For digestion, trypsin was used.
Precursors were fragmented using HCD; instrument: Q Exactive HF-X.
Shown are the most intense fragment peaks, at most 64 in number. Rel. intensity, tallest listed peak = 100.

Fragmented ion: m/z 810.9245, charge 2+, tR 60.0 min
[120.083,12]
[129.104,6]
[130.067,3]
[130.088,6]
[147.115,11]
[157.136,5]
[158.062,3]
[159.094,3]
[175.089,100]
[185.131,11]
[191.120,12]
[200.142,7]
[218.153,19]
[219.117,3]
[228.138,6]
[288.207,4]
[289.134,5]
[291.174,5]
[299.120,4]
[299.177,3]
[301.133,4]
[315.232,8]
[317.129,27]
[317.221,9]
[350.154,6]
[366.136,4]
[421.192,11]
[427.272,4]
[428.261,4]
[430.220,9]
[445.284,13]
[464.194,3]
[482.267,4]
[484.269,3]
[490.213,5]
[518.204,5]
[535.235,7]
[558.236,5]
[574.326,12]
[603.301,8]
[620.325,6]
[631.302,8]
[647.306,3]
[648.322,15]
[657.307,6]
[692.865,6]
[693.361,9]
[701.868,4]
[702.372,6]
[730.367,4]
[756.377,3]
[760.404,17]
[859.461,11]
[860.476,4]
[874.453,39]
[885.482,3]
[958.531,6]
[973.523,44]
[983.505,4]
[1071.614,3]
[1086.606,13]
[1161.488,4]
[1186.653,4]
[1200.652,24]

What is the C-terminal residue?
The residue is lysine (K).

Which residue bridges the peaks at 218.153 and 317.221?
Taking the difference yields 99.068, in agreement with valine (V), residue mass 99.068.

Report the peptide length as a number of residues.
13 residues long.

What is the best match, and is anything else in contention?
  AFW[Oxidation]NLVNWEQVAK, probable

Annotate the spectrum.
| m/z | ion |
|---|---|
| 147.115 | y1 |
| 218.153 | y2 |
| 317.221 | y3 |
| 445.284 | y4 |
| 574.326 | y5 |
| 760.404 | y6 |
| 874.453 | y7 |
| 973.523 | y8 |
| 1086.606 | y9 |
| 1200.652 | y10 |
| 701.868 | y11 2+ |
| 219.117 | b2 |
| 421.192 | b3 |
| 535.235 | b4 |
| 648.322 | b5 |
| 129.104 | y1-H2O |
| 130.088 | y1-NH3 |
| 200.142 | y2-H2O |
| 427.272 | y4-H2O |
| 428.261 | y4-NH3 |
| 692.865 | y11-H2O 2+ |
| 693.361 | y11-NH3 2+ |
| 631.302 | b5-NH3 |
| 730.367 | b6-NH3 |
| 191.120 | a2 |
| 620.325 | a5 |
| 228.138 | int NL |
| 289.134 | int W[Oxidation]N-CO |
| 299.177 | int QVA |
| 301.133 | int NW |
| 317.129 | int W[Oxidation]N |
| 350.154 | int FW[Oxidation] |
| 558.236 | int NWEQ |
| 120.083 | immonium F |
| 159.094 | immonium W |
| 702.372 | y11 2+ 13C |

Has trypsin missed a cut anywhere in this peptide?
No site was missed.

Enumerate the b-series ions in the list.
b2, b3, b4 and b5.

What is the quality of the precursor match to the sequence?
A theoretical m/z of 810.9121 puts the error at +15.3 ppm.

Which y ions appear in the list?
y1, y2, y3, y4, y5, y6, y7, y8, y9, y10 and y11.